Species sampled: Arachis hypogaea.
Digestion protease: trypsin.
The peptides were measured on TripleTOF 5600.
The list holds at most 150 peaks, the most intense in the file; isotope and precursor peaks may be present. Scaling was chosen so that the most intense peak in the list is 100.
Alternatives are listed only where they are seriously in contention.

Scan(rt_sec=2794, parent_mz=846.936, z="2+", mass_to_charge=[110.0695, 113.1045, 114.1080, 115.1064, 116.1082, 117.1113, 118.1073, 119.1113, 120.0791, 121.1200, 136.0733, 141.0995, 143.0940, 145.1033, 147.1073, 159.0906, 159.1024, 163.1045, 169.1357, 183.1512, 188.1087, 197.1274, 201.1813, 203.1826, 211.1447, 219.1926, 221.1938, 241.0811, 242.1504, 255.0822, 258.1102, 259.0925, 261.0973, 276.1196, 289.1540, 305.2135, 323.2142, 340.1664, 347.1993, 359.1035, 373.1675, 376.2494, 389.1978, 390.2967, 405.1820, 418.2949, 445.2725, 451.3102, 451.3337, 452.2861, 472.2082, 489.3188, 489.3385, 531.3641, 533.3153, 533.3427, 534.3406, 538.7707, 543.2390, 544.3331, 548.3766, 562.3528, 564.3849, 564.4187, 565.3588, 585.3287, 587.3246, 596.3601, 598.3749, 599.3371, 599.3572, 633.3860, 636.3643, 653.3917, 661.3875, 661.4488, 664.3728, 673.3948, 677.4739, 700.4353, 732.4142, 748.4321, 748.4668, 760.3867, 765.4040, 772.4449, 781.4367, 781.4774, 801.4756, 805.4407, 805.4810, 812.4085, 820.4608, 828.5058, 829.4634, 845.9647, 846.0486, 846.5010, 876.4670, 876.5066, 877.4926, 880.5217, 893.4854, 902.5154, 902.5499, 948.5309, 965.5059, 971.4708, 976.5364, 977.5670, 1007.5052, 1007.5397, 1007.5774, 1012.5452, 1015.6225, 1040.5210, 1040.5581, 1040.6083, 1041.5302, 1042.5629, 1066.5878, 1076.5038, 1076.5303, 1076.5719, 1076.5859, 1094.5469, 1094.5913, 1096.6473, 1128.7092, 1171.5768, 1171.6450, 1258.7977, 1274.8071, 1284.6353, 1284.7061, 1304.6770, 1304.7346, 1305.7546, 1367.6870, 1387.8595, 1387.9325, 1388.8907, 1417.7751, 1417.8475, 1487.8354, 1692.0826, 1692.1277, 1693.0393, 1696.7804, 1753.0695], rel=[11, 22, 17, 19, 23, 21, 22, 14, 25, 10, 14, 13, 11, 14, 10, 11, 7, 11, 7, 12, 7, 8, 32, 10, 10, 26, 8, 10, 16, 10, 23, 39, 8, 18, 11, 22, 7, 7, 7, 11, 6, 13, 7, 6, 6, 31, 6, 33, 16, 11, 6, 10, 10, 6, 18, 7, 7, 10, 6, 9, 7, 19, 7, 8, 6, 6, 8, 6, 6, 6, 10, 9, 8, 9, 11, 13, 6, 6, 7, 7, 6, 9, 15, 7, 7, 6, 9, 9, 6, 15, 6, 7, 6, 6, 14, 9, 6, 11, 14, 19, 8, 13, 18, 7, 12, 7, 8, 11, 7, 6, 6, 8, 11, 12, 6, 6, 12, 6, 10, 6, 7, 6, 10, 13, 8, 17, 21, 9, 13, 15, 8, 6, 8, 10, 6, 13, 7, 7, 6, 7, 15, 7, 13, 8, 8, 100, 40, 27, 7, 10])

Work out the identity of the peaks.
276.1196,y(2) +QE
389.1978,y(3) +I
599.3371,y(5) +PI
376.2494,b(1) +[iTRAQ8plex]-A
562.3528,b(3) +SV
748.4321,b(4) +W
805.4407,b(5) +G
1007.5397,b(7) +AM
1094.5469,b(8) +S
1304.6770,b(10) +PI
1417.7751,b(11) +I
258.1102,y(2)-H2O
259.0925,y(2)-NH3
445.2725,b(2)-H2O
544.3331,b(3)-H2O
1076.5303,b(8)-H2O
159.0906,immonium W
305.2135,intact tag
113.1045,tag reporter
114.1080,tag reporter
115.1064,tag reporter
116.1082,tag reporter
117.1113,tag reporter
118.1073,tag reporter
119.1113,tag reporter
121.1200,tag reporter

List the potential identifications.
[iTRAQ8plex]-ASVWGAMSPIIQE
Conf.: very high

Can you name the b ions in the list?
b1, b3, b4, b5, b7, b8, b10 and b11.